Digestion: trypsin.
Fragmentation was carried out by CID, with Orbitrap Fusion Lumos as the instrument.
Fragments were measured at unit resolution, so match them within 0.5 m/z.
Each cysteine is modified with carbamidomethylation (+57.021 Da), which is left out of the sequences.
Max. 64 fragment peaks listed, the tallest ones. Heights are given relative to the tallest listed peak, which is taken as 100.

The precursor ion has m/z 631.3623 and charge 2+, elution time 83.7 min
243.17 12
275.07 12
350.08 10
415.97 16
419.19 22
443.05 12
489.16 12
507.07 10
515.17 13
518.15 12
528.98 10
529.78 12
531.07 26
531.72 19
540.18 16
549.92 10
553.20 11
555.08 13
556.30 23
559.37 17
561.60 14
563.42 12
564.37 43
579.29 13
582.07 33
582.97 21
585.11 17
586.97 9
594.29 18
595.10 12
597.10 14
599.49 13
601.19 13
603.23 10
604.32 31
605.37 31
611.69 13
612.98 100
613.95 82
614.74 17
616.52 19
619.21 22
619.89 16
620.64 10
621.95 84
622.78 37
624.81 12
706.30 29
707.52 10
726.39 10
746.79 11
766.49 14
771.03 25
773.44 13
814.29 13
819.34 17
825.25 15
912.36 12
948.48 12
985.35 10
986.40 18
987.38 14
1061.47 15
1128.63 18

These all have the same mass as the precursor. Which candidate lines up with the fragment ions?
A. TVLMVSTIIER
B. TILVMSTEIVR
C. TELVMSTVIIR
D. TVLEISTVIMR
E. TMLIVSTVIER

Final answer: D, TVLEISTVIMR. Counting the matched b and y ions gives 3 for A, 1 for B, 3 for C, 10 for D and 2 for E.

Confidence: confident
Labelled peaks: y3 at 419.19, b4 at 443.05, y4 at 518.15, b5 at 556.30, y5 at 619.21, precursor-18(2+) at 621.95, y6 at 706.30, b7-18 at 726.39, y7 at 819.34, y8 at 948.48, y9 at 1061.47